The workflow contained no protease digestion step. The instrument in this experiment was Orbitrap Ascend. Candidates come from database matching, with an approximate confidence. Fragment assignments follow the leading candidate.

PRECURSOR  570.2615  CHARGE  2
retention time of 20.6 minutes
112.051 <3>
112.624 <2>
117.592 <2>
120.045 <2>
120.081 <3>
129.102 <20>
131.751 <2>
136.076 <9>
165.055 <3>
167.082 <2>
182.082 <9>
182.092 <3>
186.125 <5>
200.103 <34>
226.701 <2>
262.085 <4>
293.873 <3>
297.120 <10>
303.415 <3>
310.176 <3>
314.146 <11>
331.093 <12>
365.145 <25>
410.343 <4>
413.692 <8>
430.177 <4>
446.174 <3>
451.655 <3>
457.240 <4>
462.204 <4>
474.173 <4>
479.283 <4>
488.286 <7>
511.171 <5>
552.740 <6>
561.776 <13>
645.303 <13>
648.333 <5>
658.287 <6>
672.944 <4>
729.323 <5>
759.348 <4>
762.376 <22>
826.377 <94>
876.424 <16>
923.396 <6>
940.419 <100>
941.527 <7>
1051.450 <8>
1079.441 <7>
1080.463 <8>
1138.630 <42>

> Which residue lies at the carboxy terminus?
Tyrosine, Y.

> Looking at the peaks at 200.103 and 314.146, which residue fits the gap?
The gap amounts to 114.043; the matching residue is asparagine (N) at residue mass 114.043.

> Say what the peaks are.
ion	m/z
y1 +Y	182.082
y2 +K	310.176
y5 +NM(ox)S	658.287
y6 +A	729.323
y7 +P	826.377
y7++	413.692
y8 +N	940.419
b2 +AQ	200.103
b3 +N	314.146
y7-CH4SO	762.376
y8-CH4SO	876.424
y8-NH3	923.396
y8-NH3++	462.204
y9-NH3	1051.450
b2-H2O	182.092
b3-NH3	297.120
internal NM(ox)	262.085
internal PANM(ox)	430.177
internal PANM(ox)SK	645.303
imm. Y	136.076

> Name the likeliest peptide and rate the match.
AQNPANM(ox)SKY
Estimated confidence: 0.99

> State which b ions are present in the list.
b2 and b3.

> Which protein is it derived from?
Putative protein FAM10A5 (ST13P5, Q8NFI4), residues 339 to 348; it is shared, with other genes numbering 1.